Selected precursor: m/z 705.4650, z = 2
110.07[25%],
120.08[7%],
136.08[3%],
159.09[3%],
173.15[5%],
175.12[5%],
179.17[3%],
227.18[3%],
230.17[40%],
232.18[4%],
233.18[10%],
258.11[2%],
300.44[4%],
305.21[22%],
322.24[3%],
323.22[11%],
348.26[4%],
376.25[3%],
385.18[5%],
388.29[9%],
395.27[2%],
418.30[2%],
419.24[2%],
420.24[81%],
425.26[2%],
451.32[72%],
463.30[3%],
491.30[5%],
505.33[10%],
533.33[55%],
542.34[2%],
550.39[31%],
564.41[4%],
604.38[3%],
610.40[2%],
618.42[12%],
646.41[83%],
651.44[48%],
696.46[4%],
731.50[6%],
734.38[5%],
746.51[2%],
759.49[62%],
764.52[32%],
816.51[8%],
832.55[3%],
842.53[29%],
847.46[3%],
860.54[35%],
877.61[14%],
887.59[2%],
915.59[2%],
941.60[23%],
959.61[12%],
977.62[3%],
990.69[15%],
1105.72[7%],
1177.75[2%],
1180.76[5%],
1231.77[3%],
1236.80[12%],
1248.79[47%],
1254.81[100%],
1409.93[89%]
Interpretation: (tmtpro)-DIILTVK(tmtpro) [low, 50%]; (tmtpro)-DLLLTVK(tmtpro) [low, 50%]
The I/L forms fit the peaks equally well.
Measured neutral mass: 1408.915 Da
Labelled peaks under the best match:
227.18	int(II)
305.21	whole tag
420.24	b1
451.32	y1
505.33	a2
533.33	b2
550.39	y2
618.42	a3
646.41	b3
651.44	y3
696.46	prec-H2O^2
731.50	a4
746.51	y4-H2O
759.49	b4
764.52	y4
832.55	a5
842.53	b5-H2O
860.54	b5
877.61	y5
941.60	b6-H2O
959.61	b6
990.69	y6
1409.93	prec

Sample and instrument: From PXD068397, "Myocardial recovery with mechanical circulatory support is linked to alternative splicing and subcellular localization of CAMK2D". Derived from Homo sapiens. The digestion used trypsin. Spectrometer: Q Exactive HF-X. The peak lists were processed by MaxQuant, which moves fragments of known charge to their 1+ m/z.